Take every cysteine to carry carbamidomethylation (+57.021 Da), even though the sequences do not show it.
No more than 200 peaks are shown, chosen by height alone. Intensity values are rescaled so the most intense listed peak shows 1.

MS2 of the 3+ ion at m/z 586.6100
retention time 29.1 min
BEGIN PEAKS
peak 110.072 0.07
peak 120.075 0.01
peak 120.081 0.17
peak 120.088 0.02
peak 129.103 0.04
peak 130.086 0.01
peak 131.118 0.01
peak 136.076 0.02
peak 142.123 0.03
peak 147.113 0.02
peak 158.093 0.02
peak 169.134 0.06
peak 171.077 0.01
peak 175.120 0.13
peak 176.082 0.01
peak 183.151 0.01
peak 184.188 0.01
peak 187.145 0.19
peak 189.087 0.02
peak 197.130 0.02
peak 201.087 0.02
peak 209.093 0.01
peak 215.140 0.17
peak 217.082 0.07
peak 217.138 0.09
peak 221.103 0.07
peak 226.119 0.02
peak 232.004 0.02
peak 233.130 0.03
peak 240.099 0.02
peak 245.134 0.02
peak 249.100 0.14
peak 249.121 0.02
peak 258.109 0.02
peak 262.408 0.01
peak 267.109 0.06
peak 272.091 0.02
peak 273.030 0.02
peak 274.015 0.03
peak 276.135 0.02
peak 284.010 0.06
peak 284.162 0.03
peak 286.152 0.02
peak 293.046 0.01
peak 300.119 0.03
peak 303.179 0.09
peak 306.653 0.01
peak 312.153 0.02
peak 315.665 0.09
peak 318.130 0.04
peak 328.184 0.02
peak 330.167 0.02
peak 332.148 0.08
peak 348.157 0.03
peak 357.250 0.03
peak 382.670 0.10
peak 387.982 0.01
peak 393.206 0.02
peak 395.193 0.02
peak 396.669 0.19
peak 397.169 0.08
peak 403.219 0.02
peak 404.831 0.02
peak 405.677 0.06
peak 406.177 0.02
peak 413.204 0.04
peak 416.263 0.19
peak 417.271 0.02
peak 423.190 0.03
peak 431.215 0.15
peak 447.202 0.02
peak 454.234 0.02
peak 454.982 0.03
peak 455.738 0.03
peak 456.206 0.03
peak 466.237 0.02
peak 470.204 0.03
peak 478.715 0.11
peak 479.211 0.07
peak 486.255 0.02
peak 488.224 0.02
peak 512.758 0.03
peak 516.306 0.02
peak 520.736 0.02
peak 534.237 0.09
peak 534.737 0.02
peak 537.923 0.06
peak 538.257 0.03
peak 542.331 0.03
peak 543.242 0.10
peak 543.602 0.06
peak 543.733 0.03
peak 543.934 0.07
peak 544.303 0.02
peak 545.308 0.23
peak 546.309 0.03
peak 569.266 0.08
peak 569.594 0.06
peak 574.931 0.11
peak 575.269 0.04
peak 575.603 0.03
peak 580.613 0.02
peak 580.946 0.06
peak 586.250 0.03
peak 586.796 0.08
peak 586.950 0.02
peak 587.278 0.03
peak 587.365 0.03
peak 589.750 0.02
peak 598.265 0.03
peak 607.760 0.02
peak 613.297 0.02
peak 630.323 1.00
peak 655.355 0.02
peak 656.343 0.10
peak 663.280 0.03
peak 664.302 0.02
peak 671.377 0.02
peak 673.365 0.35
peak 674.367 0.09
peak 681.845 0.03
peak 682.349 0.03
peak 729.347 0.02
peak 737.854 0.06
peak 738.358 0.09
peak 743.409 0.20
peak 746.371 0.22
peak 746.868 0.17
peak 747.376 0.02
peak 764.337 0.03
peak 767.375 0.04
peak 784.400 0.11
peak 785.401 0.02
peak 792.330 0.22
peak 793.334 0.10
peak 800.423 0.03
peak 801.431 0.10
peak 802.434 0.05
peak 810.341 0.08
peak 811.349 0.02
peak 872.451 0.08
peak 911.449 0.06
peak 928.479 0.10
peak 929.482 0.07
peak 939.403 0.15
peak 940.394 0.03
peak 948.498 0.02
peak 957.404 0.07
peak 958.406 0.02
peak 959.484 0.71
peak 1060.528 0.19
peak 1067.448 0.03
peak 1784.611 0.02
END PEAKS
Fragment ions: 175.120 [y1], 303.179 [y2], 416.263 [y3], 545.308 [y4], 673.365 [y5], 801.431 [y6], 948.498 [y7], 681.845 [y10 2+], 746.371 [y11 2+], 543.602 [y12 3+], 267.109 [b2], 810.341 [b6], 405.677 [b6 2+], 957.404 [b7], 543.242 [b8 2+], 158.093 [y1-NH3], 286.152 [y2-NH3], 655.355 [y5-H2O], 656.343 [y5-NH3], 328.184 [y5-H2O 2+], 784.400 [y6-NH3], 466.237 [y7-NH3 2+], 1060.528 [y8-NH3], 737.854 [y11-NH3 2+], 249.100 [b2-H2O], 534.237 [b4-H2O], 663.280 [b5-H2O], 332.148 [b5-H2O 2+], 792.330 [b6-H2O], 396.669 [b6-H2O 2+], 939.403 [b7-H2O], 940.394 [b7-NH3], 470.204 [b7-H2O 2+], 1067.448 [b8-H2O], 598.265 [b9-H2O 2+], 580.613 [parent-H2O 3+], 580.946 [parent-NH3 3+], 240.099 [int. QE-H2O], 258.109 [int. QE], 276.135 [int. FQ], 110.072 [imm H], 120.081 [imm F], 397.169 [b6-H2O 2+ 13C], 406.177 [b6 2+ 13C], 543.934 [y12 3+ 13C], 546.309 [y4 13C], 674.367 [y5 13C], 682.349 [y10 2+ 13C], 738.358 [y11-NH3 2+ 13C], 746.868 [y11 2+ 13C], 747.376 [y11 2+ 13C2], 785.401 [y6-NH3 13C], 793.334 [b6-H2O 13C], 802.434 [y6 13C], 811.349 [b6 13C], 958.406 [b7 13C]
Likeliest peptide: EHEREEFQQEIQR 90%
Modified residues: none
Elemental formula: C73H112N24O27
Matched intensity: 46%
Source protein: Pericentrin (PCNT, O95613)
Protein positions: 1489-1501

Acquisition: Source species: Homo sapiens. The proteins were cleaved with trypsin. The peptide ions were fragmented by HCD.